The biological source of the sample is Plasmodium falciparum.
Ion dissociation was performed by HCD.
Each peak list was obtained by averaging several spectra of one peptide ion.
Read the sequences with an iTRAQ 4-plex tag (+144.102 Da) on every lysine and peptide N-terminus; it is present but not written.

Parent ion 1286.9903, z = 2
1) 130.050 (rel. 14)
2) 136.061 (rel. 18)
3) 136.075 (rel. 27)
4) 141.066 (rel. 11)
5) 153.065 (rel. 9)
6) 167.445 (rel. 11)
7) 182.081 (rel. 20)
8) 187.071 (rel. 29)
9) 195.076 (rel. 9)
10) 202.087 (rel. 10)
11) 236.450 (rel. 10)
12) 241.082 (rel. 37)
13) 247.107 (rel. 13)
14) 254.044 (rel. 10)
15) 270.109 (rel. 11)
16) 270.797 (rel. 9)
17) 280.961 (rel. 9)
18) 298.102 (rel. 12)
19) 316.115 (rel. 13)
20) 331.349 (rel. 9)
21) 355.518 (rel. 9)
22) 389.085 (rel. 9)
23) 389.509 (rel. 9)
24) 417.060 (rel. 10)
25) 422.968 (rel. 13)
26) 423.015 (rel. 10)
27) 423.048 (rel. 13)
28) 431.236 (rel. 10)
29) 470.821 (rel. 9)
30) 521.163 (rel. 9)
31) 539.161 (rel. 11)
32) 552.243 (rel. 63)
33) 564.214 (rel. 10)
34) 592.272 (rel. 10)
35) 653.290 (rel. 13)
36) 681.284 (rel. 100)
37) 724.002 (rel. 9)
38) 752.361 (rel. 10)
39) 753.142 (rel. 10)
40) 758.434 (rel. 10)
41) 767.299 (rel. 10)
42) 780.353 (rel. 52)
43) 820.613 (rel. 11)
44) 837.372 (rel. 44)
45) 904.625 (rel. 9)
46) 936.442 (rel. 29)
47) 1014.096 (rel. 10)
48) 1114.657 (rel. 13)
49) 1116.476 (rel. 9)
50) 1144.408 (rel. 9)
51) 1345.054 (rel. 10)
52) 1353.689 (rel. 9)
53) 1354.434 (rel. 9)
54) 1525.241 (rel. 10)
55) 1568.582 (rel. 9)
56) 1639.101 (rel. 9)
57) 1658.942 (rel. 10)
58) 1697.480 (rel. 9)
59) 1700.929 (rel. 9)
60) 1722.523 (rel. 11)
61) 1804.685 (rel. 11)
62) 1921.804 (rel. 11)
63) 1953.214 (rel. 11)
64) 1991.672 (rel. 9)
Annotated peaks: 552.243 b3 +DYE, 681.284 b4 +E, 780.353 b5 +V, 837.372 b6 +G, 936.442 b7 +V, 653.290 a4, 752.361 a5, 298.102 int. EGE-H2O, 316.115 int. EGE, 136.075 imm(Y)
Putative peptide: DYEEVGVDSVEGEGEEEGEEY[Phospho] (tentative, 50%) or DYEEVGVDS[Phospho]VEGEGEEEGEEY (tentative, 40%)